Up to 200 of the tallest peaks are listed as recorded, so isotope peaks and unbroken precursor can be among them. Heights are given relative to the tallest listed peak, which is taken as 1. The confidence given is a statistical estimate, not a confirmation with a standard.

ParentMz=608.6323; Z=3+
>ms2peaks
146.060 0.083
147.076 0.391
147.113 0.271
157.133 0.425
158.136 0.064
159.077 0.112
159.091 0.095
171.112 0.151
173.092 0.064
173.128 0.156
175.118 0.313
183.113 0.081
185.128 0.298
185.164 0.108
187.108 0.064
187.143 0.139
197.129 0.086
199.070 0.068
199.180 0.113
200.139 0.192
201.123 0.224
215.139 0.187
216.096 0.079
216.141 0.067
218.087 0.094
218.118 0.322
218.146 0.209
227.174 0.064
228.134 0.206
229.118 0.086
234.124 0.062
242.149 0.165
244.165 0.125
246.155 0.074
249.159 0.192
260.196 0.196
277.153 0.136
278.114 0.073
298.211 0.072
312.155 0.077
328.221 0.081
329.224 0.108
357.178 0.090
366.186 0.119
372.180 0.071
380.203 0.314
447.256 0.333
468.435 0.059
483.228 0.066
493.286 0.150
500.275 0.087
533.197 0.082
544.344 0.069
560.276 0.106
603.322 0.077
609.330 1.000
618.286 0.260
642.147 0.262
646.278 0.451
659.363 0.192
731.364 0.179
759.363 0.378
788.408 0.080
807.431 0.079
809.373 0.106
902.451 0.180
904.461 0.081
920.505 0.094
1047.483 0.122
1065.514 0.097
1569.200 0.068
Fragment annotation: y1 +K 147.113, y2 +I 260.196, y3++ +I 187.143, y5 +NG 544.344, y6 +D 659.363, y7 +E 788.408, y8 +N 902.451, y9 +Y 1065.514, b4 533.197, b5 +I 646.278, b6 +I 759.363, a5 618.286, a6 731.364
Sequence: RGPC(+119.00)IIYNEDNGIIK (prob. 0.85); else other (prob. 0.15)
Mods: cysteinylation on C4 | Chemical formula: C77H126N22O25S2 | Theoretical neutral mass: 1822.8706 Da | Precursor mass error: +2.5 ppm | Explained intensity: 23% | Backbone bonds with an ion: 10 of 14 | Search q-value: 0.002 | Taxon: Homo sapiens | Measured neutral mass: 1822.875 Da

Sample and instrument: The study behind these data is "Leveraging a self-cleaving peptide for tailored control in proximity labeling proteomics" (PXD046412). Sample: Homo sapiens. Recorded for this sample: material: cells; extract: streptavidin pull-down of biotinylated proteins. Digestion protease: trypsin. Measured on Q Exactive HF. Fragment peaks have been charge-reduced to 1+ wherever their charge could be determined.